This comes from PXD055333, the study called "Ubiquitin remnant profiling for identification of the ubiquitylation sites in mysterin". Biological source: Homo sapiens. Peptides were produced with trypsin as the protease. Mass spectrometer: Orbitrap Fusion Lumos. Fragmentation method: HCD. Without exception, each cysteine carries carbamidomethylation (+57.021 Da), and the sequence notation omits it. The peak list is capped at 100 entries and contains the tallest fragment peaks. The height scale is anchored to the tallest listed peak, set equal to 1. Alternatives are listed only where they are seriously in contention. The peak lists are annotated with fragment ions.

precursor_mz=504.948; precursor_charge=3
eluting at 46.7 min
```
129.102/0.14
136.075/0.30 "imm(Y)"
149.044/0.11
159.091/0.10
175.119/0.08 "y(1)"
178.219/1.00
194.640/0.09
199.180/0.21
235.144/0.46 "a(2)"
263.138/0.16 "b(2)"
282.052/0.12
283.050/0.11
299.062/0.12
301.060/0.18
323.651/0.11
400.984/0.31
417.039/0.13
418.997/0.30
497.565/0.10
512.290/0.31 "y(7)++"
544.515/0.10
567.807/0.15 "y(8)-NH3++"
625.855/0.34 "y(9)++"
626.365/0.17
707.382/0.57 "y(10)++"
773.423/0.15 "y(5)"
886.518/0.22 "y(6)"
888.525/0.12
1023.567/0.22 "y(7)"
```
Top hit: VYVQHLLK(gg)QDR, 0.99
PTMs: a diglycine remnant of ubiquitin on K8
Elemental formula: C67H109N21O19
Calculated mass: 1511.8209 Da
Matched intensity: 46%
Cleavages seen: 6 of 10
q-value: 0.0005
Taxon: Homo sapiens
Residues whose order the peaks leave open: V3-Q4, L7-D10